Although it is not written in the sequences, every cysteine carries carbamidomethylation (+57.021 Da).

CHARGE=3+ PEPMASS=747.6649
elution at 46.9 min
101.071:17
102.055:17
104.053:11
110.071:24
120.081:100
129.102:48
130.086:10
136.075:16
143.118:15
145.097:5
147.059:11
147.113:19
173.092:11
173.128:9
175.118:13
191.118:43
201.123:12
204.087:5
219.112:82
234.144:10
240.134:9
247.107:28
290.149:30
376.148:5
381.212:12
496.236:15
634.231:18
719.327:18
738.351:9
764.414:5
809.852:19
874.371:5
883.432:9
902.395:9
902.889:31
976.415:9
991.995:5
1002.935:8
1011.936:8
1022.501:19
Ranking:
* FAAFGESSSSGTEMNNKN[+0.9840]FSK: 80%
Observed mass: 2239.973 Da
Labelled peaks: 102.055 is immonium E, 104.053 is immonium M, 120.081 is immonium F, 129.102 is y1-18, 130.086 is y1-17, 147.113 is y1, 191.118 is a2, 219.112 is b2, 234.144 is y2, 290.149 is b3, 381.212 is y3, 496.236 is y4, 809.852 is y15^2+, 874.371 is y16^2+, 902.889 is y17^2+, 976.415 is y18^2+, 1002.935 is y19-18^2+, 1011.936 is y19^2+

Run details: Sample organism: Homo sapiens. Recorded for this sample: material: ejaculated spermatozoa. Enzyme: trypsin. Fragmentation = HCD.